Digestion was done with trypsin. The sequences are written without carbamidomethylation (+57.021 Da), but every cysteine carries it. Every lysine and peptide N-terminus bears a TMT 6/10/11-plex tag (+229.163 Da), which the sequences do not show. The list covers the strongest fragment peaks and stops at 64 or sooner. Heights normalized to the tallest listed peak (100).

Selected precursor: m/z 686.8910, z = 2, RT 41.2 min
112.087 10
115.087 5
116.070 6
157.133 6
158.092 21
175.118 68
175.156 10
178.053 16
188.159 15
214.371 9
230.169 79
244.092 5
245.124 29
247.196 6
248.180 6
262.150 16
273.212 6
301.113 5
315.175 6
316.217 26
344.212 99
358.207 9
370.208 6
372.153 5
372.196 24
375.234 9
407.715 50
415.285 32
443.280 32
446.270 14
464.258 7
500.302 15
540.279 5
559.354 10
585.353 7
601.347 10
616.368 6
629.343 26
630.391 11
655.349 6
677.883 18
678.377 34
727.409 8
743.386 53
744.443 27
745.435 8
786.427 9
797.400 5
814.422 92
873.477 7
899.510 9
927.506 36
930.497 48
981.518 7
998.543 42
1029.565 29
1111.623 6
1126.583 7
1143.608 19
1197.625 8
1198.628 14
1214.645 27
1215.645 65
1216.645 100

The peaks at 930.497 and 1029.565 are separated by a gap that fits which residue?
Subtraction gives 99.068, which matches the residue mass of valine (V) (99.068).

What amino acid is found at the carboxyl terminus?
Residue: arginine (R).

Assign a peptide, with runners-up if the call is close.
{"NVGENALAISR": "99%"}

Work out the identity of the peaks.
112.087 (imm(R-NH3)); 158.092 (y1-NH3); 175.118 (y1); 230.169 (cleaved tag); 244.092 (internal-EN); 245.124 (y2-NH3); 262.150 (y2); 301.113 (internal-GEN); 316.217 (a1); 344.212 (b1); 358.207 (y3-NH3); 370.208 (internal-NALA); 372.153 (internal-GENA); 375.234 (y3); 415.285 (a2); 443.280 (b2); 446.270 (y4); 500.302 (b3); 559.354 (y5); 601.347 (a4); 629.343 (b4); 630.391 (y6); 677.883 (precursor-H2O++); 678.377 (precursor-NH3++); 727.409 (y7-NH3); 743.386 (b5); 786.427 (a6); 797.400 (b6-NH3); 814.422 (b6); 873.477 (y8); 899.510 (a7); 927.506 (b7); 930.497 (y9); 981.518 (b8-NH3); 998.543 (b8); 1029.565 (y10); 1111.623 (b9)